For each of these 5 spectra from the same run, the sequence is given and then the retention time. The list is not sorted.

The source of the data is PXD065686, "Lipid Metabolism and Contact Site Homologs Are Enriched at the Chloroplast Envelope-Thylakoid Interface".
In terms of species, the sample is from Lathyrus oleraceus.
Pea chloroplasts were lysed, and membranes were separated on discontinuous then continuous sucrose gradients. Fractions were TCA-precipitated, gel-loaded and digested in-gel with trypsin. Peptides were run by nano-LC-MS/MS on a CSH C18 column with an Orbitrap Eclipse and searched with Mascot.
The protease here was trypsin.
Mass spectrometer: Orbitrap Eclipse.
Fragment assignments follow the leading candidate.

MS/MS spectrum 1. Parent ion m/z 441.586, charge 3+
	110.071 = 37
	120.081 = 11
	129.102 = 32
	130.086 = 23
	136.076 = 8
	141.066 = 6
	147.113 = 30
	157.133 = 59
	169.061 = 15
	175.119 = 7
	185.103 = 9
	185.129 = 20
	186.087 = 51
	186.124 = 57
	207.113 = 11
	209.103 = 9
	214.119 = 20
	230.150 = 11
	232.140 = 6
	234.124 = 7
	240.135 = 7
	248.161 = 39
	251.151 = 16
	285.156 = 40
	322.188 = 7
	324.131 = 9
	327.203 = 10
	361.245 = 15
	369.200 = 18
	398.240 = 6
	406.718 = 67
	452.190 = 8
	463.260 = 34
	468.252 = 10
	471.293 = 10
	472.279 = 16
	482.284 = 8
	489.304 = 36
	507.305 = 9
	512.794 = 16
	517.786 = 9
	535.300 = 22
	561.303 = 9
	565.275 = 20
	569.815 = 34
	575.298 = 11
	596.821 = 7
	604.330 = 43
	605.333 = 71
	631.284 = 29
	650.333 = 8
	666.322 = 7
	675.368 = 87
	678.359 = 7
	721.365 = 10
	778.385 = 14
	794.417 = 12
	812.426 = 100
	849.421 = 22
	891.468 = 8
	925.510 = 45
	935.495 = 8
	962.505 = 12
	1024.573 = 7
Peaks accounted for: 147.11: y1 +K, 248.16: y2 +T, 361.25: y3 +L, 489.30: y4 +Q, 604.33: y5 +N(deam), 675.37: y6 +A, 812.43: y7 +H, 406.72: y7++, 925.51: y8 +L, 463.26: y8++, 1024.57: y9 +V, 512.79: y9++, 569.82: y10++ +N, 605.33: y11++ +A, 185.13: b2 +LA, 398.24: b4 +NV, 962.51: b9, 129.10: y1-H2O, 130.09: y1-NH3, 230.15: y2-H2O, 471.29: y4-H2O, 472.28: y4-NH3, 794.42: y7-H2O, 561.30: y10-NH3++, 596.82: y11-NH3++, 157.13: a2, 186.09: internal AN, 186.12: internal NV-CO, 209.10: internal HA, 214.12: internal NV, 251.15: internal LH, 285.16: internal ANV, 322.19: internal LHA, 324.13: internal HAN(deam), 327.20: internal NVL, 452.19: internal HAN(deam)Q, 110.07: H immonium
Assignment: LANVLHAN(deam)QLTK
Probability: 0.98
Eluted at 41.1 min

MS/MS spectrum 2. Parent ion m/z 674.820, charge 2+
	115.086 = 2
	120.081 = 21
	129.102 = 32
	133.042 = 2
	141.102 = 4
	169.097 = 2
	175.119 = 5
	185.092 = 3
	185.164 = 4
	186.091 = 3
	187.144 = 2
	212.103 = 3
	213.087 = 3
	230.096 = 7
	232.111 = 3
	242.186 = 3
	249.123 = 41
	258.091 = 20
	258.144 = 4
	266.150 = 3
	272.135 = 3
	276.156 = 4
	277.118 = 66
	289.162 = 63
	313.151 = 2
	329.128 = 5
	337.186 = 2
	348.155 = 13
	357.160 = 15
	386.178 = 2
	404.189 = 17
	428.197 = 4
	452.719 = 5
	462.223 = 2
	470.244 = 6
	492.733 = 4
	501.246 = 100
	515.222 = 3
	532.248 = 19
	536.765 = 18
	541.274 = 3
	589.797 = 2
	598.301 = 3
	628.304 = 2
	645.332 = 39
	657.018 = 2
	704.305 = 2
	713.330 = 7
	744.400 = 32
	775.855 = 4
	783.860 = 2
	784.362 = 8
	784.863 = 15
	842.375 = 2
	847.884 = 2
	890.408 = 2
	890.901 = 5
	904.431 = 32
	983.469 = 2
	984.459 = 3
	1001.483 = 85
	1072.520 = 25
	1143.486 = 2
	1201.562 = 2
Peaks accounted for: 175.12: y1 +R, 289.16: y2 +N, 404.19: y3 +N(deam), 532.25: y4 +Q, 645.33: y5 +L, 744.40: y6 +V, 904.43: y7 +C(cam), 452.72: y7++, 1001.48: y8 +P, 501.25: y8++, 1072.52: y9 +A, 536.77: y9++, 1201.56: y10 +E, 277.12: b2 +FE, 348.16: b3 +A, 704.31: b6 +PC(cam)V, 272.14: y2-NH3, 386.18: y3-H2O, 515.22: y4-NH3, 628.30: y5-NH3, 984.46: y8-NH3, 492.73: y8-NH3++, 249.12: a2, 141.10: internal AP-CO, 169.10: internal AP, 230.10: internal PC(cam)-CO, 258.09: internal PC(cam), 329.13: internal APC(cam), 357.16: internal PC(cam)V, 428.20: internal APC(cam)V, 470.24: internal PC(cam)VL, 598.30: internal PC(cam)VLQ, 713.33: internal PC(cam)VLQN(deam), 120.08: F immonium, 133.04: C(cam) immonium
Assignment: FEAPC(cam)VLQN(deam)NR
Probability: 0.99
Eluted at 56.2 min

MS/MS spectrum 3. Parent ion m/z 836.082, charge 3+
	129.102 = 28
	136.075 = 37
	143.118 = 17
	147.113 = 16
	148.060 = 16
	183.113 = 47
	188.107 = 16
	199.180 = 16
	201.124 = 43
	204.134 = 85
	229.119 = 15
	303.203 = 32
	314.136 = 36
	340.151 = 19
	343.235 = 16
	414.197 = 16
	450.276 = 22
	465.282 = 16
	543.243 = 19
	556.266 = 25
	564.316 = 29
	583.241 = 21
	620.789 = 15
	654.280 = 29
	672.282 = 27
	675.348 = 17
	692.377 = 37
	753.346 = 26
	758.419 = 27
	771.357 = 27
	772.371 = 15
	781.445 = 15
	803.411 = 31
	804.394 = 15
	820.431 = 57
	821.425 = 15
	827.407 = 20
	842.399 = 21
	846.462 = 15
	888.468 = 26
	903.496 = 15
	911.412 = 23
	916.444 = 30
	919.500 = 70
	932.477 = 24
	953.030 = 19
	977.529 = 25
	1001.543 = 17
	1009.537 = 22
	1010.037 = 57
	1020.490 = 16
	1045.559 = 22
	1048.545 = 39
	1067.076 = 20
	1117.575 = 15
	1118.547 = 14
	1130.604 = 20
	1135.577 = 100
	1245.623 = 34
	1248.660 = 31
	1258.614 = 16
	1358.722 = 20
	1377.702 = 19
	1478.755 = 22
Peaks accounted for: 147.11: y1 +K, 204.13: y2 +G, 303.20: y3 +V, 450.28: y4 +F, 564.32: y5 +N, 692.38: y6 +Q, 820.43: y7 +Q, 919.50: y8 +V, 1048.55: y9 +E, 1135.58: y10 +S, 1248.66: y11 +I, 1377.70: y12 +E, 1478.76: y13 +T, 229.12: b2 +EV, 672.28: b7, 771.36: b8 +V, 842.40: b9 +A, 129.10: y1-H2O, 675.35: y6-NH3, 803.41: y7-NH3, 1117.58: y10-H2O, 1118.55: y10-NH3, 340.15: b3-H2O, 583.24: b6-H2O, 654.28: b7-H2O, 753.35: b8-H2O, 911.41: b10-H2O, 201.12: a2
Assignment: EVEN(deam)GAAVASVTEISEVQQNFVGK
Probability: 0.95
Eluted at 91.8 min

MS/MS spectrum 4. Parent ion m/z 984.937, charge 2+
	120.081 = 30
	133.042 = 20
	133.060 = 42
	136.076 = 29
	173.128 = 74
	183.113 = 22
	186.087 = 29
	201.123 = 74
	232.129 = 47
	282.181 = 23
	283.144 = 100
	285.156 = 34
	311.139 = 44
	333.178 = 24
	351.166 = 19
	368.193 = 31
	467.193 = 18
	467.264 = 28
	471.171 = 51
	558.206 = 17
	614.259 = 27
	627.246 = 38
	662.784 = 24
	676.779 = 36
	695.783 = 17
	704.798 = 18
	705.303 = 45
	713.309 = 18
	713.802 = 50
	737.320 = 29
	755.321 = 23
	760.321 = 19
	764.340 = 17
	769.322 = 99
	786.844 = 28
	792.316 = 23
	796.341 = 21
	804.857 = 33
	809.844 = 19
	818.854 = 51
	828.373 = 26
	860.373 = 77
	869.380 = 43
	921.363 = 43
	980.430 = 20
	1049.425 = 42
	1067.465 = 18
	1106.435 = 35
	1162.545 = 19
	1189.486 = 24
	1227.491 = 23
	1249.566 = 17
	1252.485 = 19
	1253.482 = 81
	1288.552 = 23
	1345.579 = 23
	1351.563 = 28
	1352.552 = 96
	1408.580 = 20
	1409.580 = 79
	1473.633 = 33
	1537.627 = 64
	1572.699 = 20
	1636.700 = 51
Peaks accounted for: 133.06: y1 +N, 232.13: y2 +V, 333.18: y3 +T, 311.14: b2 +FY, 471.17: b3 +C(cam), 558.21: b4 +S, 792.32: b6 +PH, 921.36: b7 +Q(deam), 1049.43: b9 +GA, 1106.44: b10 +G, 1253.48: b11 +M(ox), 627.25: b11++, 1352.55: b12 +V, 676.78: b12++, 1409.58: b13 +G, 705.30: b13++, 1537.63: b14 +Q, 769.32: b14++, 1636.70: b15 +V, 818.85: b15++, 869.38: b16++ +T, 1189.49: b11-CH4SO, 1288.55: b12-CH4SO, 1345.58: b13-CH4SO, 1473.63: b14-CH4SO, 760.32: b14-H2O++, 1572.70: b15-CH4SO, 809.84: b15-H2O++, 860.37: b16-H2O++, 283.14: a2, 173.13: internal VT-CO, 183.11: internal VT-H2O, 186.09: internal GQ, 201.12: internal VT, 285.16: internal VGQ, 120.08: F immonium, 133.04: C(cam) immonium, 136.08: Y immonium
Assignment: FYC(cam)SPHQ(deam)GAGM(ox)VGQVTVN
Probability: 0.98
Eluted at 51.0 min

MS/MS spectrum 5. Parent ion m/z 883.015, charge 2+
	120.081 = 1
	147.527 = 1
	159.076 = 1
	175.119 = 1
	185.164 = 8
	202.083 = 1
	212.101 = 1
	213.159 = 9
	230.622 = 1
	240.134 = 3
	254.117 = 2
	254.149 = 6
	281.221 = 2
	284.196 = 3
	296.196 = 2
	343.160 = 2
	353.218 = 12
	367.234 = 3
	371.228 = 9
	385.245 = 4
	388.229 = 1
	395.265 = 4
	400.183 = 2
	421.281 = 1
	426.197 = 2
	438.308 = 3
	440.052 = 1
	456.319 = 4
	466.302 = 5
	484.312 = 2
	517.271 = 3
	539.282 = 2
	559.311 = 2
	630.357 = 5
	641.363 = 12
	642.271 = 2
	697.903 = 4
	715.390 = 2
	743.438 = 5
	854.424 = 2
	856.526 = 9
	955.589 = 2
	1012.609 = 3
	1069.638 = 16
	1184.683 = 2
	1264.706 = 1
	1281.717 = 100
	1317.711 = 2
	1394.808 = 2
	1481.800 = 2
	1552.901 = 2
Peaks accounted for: 175.12: y1 +R, 388.23: y3 +NV, 517.27: y4 +E, 630.36: y5 +L, 743.44: y6 +L, 856.53: y7 +L, 955.59: y8 +V, 1012.61: y9 +G, 1069.64: y10 +G, 1281.72: y12 +PN(deam), 641.36: y12++, 1394.81: y13 +L, 697.90: y13++, 213.16: b2 +LV, 284.20: b3 +A, 371.23: b4 +S, 484.31: b5 +L, 353.22: b4-H2O, 466.30: b5-H2O, 185.16: a2, 456.32: a5, 159.08: internal AS, 343.16: internal ENV, 426.20: internal PN(deam)GGV, 539.28: internal PN(deam)GGVL
Assignment: LVASLPN(deam)GGVLLLENVR
Probability: 0.98
Eluted at 100.6 min